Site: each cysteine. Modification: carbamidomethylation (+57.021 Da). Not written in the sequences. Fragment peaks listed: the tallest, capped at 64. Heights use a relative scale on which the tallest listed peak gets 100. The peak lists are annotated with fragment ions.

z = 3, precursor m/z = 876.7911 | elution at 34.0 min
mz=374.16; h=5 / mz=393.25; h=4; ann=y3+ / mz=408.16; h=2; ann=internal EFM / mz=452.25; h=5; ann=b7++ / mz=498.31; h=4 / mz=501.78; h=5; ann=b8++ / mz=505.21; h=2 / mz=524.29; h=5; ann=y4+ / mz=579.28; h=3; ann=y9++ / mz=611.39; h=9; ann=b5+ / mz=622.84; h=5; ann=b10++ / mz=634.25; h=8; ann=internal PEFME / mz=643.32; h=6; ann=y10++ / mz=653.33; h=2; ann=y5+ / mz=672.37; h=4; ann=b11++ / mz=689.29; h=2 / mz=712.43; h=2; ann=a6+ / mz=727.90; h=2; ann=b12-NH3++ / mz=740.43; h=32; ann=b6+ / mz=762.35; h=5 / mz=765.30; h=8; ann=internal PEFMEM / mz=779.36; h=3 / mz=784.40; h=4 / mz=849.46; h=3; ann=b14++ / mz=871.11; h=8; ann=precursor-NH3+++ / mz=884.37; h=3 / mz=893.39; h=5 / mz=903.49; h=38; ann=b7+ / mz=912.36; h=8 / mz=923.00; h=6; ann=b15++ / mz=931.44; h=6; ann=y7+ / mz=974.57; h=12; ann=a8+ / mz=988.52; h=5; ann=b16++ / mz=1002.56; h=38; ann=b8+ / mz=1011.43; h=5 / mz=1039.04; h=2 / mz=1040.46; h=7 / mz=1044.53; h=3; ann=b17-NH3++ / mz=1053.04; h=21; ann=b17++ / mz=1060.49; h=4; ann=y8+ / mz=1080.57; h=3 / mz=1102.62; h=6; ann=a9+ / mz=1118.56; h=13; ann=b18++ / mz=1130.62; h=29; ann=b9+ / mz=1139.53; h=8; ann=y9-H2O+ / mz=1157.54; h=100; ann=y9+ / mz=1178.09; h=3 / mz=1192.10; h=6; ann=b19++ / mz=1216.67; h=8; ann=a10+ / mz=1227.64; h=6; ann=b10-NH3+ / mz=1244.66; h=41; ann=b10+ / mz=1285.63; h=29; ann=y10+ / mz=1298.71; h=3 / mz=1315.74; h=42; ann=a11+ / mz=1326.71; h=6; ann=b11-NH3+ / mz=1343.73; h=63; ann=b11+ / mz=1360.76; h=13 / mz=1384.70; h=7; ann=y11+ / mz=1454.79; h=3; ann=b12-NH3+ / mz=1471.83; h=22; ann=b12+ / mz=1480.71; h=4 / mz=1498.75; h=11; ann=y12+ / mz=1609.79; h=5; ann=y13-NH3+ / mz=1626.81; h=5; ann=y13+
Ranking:
1) RDILLEYVQNVKPEFMEMFVK 99%
Calculated monoisotopic mass: 2627.3492 Da
Error: +0.9 ppm
Neutral mass: 2627.351 Da

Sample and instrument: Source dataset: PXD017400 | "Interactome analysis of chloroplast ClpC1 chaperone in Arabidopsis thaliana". The sample comes from Arabidopsis thaliana. Sample details: material: rosette leaf, StrepTactin affinity eluate. enzyme=trypsin. Instrument of acquisition: Q Exactive.